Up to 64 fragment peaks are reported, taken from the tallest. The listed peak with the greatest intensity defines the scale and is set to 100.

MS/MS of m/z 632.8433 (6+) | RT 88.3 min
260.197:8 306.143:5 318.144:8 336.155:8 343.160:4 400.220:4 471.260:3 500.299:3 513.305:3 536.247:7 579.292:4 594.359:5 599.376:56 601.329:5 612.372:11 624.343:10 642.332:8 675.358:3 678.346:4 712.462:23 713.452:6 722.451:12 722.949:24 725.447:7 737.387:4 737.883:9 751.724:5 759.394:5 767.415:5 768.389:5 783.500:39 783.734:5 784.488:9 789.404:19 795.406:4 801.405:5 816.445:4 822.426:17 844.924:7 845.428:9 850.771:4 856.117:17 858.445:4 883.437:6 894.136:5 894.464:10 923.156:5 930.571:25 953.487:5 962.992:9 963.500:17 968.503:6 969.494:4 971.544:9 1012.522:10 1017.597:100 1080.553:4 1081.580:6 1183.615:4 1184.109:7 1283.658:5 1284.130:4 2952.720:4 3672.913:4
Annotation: y2 +LK = 260.197, y8 = 1080.553, y12^2+ = 737.883, y13^2+ +D = 795.406, y14^2+ +V = 844.924, y15^2+ +V = 894.464, y16^2+ +H = 962.992, y16^3+ = 642.332, y17^2+ +V = 1012.522, y17^3+ = 675.358, y20^2+ +NDI = 1183.615, y20^3+ = 789.404, y21^3+ +V = 822.426, y22^2+ +T = 1283.658, y22^3+ = 856.117, b6 = 612.372, b7 +I = 725.447, b6-H2O = 594.359, int NDI = 343.160, int LATN = 400.220, y14^2+ isotope = 845.428, y16^2+ isotope = 963.500, y20^2+ isotope = 1184.109
Potential peptides:
1) IVLATNIAETSITVNDIVHVVDSGLHKEERYDLK (very likely)
Monoisotopic mass: 3791.0105 Da; Mass error: +1.5 ppm; Backbone bonds with an ion: 13 of 33; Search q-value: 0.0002; Observed mass: 3791.016 Da
Probable co-eluting peptide: TFSFAIPLIEK (2+), giving b3 = 336.155, y5 = 599.376, y6 = 712.462, y9 = 1017.597

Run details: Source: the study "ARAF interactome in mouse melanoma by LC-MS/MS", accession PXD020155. Taxon: Mus musculus. The study asks which proteins bind ARAF in NRAS-mutated mouse melanoma cells. Endogenous ARAF was immunoprecipitated from ARAF-only cells (BRAF and CRAF double knockout, 5 replicates) and from control cells with shRNA knockdown of ARAF (4 replicates). The immune complexes were compared by label-free quantitative LC-MS/MS. Recorded for this sample: strain: NRAS-mutated mouse melanoma cells; material: cultured melanoma cells; medium: HAM F-12 with 10% fetal bovine serum; extract: anti-ARAF immunoprecipitation, on-bead tryptic digest. Cleaved with trypsin. Note that the data were acquired on Q Exactive HF-X with HCD fragmentation.